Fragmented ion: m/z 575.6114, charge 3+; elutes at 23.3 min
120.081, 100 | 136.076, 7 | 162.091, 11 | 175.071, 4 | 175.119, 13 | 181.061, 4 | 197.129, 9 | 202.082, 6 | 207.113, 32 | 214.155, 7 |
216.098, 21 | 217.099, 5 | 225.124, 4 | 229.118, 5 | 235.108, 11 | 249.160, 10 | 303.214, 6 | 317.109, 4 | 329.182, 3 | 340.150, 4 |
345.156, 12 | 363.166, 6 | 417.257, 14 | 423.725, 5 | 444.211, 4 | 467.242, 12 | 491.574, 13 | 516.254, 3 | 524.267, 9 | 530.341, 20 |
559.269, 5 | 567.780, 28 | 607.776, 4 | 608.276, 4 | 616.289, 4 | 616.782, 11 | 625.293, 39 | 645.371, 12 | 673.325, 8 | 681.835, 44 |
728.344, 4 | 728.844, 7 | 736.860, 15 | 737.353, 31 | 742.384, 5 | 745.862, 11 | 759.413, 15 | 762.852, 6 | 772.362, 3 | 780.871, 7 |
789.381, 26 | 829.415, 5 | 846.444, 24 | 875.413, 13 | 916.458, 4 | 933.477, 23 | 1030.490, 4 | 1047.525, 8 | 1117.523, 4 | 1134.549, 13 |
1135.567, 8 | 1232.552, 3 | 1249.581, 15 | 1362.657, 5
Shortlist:
1) FSQLDSNSSNDINKR	99%
PTMs: none; Explained intensity: 84%; From protein: SPARC-related modular calcium-binding protein 1 (SMOC1, Q9H4F8); Residues whose order the peaks leave open: none
Interpreted peaks:
120.081  imm(F)
681.835  y12²⁺
625.293  y11²⁺
207.113  a2
737.353  y13-NH3²⁺
567.780  y10²⁺
789.381  y14²⁺
846.444  y7
933.477  y8
216.098  int. SQ
530.341  y4
759.413  y6
736.860  y13-H2O²⁺
1249.581  y11
417.257  y3
175.119  y1
1134.549  y10
645.371  y5
345.156  b3-H2O
467.242  y8²⁺
235.108  b2
616.782  y11-NH3²⁺
745.862  y13²⁺
524.267  y9²⁺
1047.525  y9
673.325  y12-NH3²⁺
780.871  y14-NH3²⁺
363.166  b3
202.082  int. SN
303.214  y2
829.415  y7-NH3
1362.657  y12
217.099  b2-H2O
423.725  y7²⁺
742.384  y6-NH3
229.118  int. LD
559.269  y10-NH3²⁺
444.211  int. SQLD
616.289  y11-H2O²⁺
175.071  int. SS
1030.490  y9-NH3
1117.523  y10-NH3
317.109  int. DSN
1232.552  y11-NH3
329.182  int. SQL

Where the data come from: Source species: Homo sapiens. Spectra were acquired by HCD fragmentation.